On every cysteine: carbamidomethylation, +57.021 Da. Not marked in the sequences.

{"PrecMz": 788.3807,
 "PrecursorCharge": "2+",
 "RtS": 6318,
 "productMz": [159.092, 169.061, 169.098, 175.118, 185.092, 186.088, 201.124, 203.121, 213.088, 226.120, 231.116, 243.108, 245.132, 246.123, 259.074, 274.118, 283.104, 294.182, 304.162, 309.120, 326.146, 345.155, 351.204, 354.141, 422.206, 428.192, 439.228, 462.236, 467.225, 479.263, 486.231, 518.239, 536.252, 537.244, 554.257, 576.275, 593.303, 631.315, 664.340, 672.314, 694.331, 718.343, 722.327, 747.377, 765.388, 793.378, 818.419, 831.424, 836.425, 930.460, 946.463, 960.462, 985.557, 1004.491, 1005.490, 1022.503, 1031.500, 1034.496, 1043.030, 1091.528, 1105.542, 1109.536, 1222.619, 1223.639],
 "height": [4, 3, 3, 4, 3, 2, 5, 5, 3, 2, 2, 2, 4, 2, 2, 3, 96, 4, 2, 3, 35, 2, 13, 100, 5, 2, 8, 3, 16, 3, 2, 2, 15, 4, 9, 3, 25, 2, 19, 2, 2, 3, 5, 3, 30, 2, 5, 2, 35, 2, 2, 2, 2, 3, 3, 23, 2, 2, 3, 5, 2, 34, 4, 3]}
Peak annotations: 294.18: y2 +FK | 351.20: y3 +G | 479.26: y4 +Q | 593.30: y6 +GG | 664.34: y7 +A | 765.39: y8 +T | 836.43: y9 +A | 1022.50: y10 +W | 1109.54: y11 +S | 1222.62: y12 +L | 169.06: b2 +(-17.03)-QG | 283.10: b3 +N | 354.14: b4 +A | 467.23: b5 +L | 554.26: b6 +S | 462.24: y4-NH3 | 576.28: y6-NH3 | 747.38: y8-H2O | 818.42: y9-H2O | 1004.49: y10-H2O | 1091.53: y11-H2O | 722.33: b7-H2O | 326.15: a4 | 439.23: a5 | 186.09: int NA | 201.12: int LS | 243.11: int GNA | 246.12: int SW-CO | 274.12: int SW | 345.16: int SWA | 159.09: imm(W) | 1005.49: y10-H2O 13C
Possible peptides:
1. (-17.03)-QGNALSWATAGGQGFK (very high)
Monoisotopic mass: 1574.7478 Da | Precursor mass error: -0.6 ppm | Matched intensity: 84% | Cleavages seen: 12 of 15 | Protein match: Small ribosomal subunit protein uS11 (rpsK, Q1LI61) | Species: Cupriavidus metallidurans

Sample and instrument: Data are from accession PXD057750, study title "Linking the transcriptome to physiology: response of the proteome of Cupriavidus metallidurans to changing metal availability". Source organism: Cupriavidus metallidurans CH34. The sample: medium: Tris-buffered mineral salt medium with sodium gluconate. Digested with trypsin. Acquired on Orbitrap Exploris 480 with HCD.